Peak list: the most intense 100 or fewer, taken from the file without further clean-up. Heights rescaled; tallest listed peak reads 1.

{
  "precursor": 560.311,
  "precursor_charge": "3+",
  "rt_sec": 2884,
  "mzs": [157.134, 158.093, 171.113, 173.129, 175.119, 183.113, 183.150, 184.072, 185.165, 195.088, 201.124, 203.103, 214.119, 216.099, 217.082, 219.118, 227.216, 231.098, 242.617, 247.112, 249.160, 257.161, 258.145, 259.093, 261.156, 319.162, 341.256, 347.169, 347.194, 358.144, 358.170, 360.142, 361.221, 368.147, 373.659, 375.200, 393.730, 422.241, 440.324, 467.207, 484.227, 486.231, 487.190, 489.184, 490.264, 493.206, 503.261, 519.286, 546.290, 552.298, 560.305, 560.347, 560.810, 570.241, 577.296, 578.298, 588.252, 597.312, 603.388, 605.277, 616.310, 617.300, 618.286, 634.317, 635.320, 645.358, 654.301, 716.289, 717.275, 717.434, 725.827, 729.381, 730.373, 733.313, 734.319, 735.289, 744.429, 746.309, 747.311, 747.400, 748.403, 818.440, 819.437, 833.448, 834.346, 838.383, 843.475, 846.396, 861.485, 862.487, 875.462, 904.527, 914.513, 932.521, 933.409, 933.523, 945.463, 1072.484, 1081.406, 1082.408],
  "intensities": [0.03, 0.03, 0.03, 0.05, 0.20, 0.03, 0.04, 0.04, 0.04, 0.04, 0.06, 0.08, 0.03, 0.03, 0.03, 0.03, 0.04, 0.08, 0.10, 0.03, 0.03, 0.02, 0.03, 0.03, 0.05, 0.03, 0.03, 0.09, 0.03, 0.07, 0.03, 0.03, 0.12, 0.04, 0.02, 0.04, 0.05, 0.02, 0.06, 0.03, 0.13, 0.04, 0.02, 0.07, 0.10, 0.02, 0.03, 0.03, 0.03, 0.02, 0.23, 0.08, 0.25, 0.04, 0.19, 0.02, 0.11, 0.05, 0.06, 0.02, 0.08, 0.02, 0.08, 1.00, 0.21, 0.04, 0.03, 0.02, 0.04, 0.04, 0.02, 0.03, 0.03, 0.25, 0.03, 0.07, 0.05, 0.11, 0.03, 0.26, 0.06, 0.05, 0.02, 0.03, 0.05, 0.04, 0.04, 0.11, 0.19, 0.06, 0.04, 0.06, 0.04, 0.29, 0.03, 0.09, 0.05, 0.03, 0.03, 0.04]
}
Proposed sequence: KVIVYGGSGALGSESVR (confident)
Share of listed intensity explained: 50%
Bond coverage: 12 of 16
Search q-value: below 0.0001
From protein: Dihydropteridine reductase (qdprb.2, A0A8M3B0J5)
Residues: 24-40
Neutral mass: 1677.911 Da
Ion assignments: 158.09 = y1-NH3, 171.11 = int. LG, 175.12 = y1, 216.10 = int. SGA, 217.08 = int. SE, 257.16 = y2-NH3, 258.15 = int. LGS, 341.26 = b3, 361.22 = y3, 393.73 = b8-H2O²⁺, 422.24 = b9-H2O²⁺, 440.32 = b4, 490.26 = y4, 577.30 = y5, 578.30 = y5+i, 603.39 = b5, 616.31 = y6-H2O, 634.32 = y6, 635.32 = y6+i, 717.43 = b7, 730.37 = y7-NH3, 747.40 = y7, 748.40 = y7+i, 818.44 = y8, 819.44 = y8+i, 843.48 = b9-H2O, 861.49 = b9, 862.49 = b9+i, 875.46 = y9, 904.53 = a10, 914.51 = b10-H2O, 932.52 = b10, 933.52 = b10+i, 945.46 = y10-NH3

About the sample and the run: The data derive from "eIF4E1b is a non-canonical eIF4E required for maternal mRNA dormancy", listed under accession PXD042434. Taxonomy: Danio rerio. Digestion: trypsin. Method used for fragmentation: HCD.